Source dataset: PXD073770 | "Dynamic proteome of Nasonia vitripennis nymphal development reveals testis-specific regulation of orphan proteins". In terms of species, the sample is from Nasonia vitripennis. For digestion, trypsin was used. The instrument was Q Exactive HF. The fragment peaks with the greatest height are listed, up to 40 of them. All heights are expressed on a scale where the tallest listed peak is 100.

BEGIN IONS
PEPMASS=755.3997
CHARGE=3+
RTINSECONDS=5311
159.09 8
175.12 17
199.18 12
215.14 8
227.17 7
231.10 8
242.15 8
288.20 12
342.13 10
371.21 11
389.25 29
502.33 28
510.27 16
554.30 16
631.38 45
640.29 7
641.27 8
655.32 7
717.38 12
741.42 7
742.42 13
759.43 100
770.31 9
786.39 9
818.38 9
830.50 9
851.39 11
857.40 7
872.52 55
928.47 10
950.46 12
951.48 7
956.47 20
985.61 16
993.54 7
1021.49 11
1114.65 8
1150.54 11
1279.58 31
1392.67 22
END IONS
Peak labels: 175.12 (y1), 199.18 (int. LI-CO), 215.14 (int. IT), 227.17 (int. LI), 242.15 (int. IQ), 288.20 (y2), 342.13 (int. PED), 371.21 (y6-H2O^2), 389.25 (y3), 502.33 (y4), 510.27 (b4), 631.38 (y5), 641.27 (int. PEDVAE), 741.42 (y6-H2O), 759.43 (y6), 851.39 (b7), 872.52 (y7), 950.46 (b8), 985.61 (y8), 1021.49 (b9), 1114.65 (y9), 1150.54 (b10), 1279.58 (b11), 1392.67 (b12)
Sequence: AKFYPEDVAEELIQEITLR - firm
Modifications: none; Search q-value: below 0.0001; Residues whose order the peaks leave open: A1-Y4, P5-D7